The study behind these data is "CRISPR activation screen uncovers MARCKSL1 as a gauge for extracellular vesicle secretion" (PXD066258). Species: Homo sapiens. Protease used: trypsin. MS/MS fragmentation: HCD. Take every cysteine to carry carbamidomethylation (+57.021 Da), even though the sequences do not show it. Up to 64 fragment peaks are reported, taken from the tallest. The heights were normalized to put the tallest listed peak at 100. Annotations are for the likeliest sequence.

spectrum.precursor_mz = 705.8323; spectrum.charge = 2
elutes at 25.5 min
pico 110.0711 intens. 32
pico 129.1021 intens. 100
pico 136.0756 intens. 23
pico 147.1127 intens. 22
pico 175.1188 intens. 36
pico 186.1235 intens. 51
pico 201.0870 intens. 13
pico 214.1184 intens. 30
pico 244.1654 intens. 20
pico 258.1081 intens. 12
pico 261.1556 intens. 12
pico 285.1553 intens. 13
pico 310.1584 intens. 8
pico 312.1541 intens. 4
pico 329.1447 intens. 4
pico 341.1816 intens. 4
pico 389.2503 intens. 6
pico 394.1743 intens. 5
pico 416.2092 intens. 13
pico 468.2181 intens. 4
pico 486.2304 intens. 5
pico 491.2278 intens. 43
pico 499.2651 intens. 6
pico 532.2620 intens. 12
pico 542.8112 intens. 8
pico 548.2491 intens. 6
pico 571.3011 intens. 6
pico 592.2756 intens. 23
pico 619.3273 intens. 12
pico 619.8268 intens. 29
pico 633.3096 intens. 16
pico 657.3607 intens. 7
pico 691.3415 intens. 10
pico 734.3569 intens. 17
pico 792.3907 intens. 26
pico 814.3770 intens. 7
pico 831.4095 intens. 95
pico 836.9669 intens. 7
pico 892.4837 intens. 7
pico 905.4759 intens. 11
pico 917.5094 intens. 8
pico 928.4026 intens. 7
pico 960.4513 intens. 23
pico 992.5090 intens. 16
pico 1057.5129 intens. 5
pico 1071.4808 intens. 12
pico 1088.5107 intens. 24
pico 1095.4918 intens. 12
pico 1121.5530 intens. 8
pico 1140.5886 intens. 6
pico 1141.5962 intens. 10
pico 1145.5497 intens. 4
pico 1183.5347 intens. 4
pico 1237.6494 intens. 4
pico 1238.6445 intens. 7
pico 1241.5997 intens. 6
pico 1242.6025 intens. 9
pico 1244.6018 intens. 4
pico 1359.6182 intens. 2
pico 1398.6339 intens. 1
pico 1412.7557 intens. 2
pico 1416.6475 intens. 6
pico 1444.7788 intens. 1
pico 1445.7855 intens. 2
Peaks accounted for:
- 147.11: y1 +K
- 394.17: y3 +CS
- 491.23: y4 +P
- 592.28: y5 +T
- 691.34: y6 +V
- 792.39: y7 +T
- 905.48: y8 +L
- 992.51: y9 +S
- 1121.55: y10 +E
- 129.10: y1-18
Candidate: TGMESLTVTPCSK, 0.99
Modified residues: only the fixed ones
Elemental formula: C57H99N15O22S2
Calculated monoisotopic mass: 1409.6531 Da
Precursor mass error: -2.1 ppm
Intensity explained: 28%
Cleavages seen: 9 of 12
Protein match: Pre-mRNA-splicing factor ATP-dependent RNA helicase DHX16 (DHX16, O60231)
Protein positions: 704-716